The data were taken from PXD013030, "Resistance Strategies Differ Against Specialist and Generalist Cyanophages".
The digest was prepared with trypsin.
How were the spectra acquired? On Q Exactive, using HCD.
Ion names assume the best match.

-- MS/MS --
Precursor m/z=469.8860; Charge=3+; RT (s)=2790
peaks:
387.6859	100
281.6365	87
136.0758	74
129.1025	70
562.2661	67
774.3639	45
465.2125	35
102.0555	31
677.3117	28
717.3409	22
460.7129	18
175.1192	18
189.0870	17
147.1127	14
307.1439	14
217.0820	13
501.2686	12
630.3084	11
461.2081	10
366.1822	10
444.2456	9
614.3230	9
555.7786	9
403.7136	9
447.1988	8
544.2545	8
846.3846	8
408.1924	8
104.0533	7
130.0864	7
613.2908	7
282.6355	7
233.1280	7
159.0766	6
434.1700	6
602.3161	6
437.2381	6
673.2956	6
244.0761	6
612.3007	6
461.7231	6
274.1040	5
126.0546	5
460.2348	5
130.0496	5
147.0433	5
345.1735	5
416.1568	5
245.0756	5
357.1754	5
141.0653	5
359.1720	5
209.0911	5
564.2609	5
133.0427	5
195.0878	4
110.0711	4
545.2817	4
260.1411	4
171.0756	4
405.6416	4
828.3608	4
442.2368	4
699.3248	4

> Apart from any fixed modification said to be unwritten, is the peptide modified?
Yes, it has carbamidomethylation on C12.

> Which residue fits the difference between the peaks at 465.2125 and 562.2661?
Gap: 97.0536 | Match: proline (P) | Residue mass: 97.0528

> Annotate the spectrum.
147.11 [y1 +K] | 307.14 [y2 +C(+57.02)] | 408.19 [y3 +T] | 465.21 [y4 +G] | 562.27 [y5 +P] | 281.64 [y5++] | 217.08 [b2 +SE] | 345.17 [b3 +K] | 444.25 [b4 +V] | 602.32 [b6 +TG] | 717.34 [b7 +D] | 359.17 [b7++] | 846.38 [b8 +E] | 129.10 [y1-H2O] | 130.09 [y1-NH3] | 447.20 [y4-H2O] | 544.25 [y5-H2O] | 673.30 [y6-H2O] | 699.32 [b7-H2O] | 189.09 [a2] | 274.10 [internal-TGD] | 416.16 [internal-PGTC(+57.02)] | 102.06 [Imm-E] | 133.04 [Imm-C(cam)]

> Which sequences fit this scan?
  SEKVTGDEPGTC(+57.02)K | 99%

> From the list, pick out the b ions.
b2, b3, b4, b6, b7 and b8.

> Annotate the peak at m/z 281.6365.
The signal at m/z 281.6365 corresponds to y5++, namely the last 5 residues (PGTCK), charge 2+.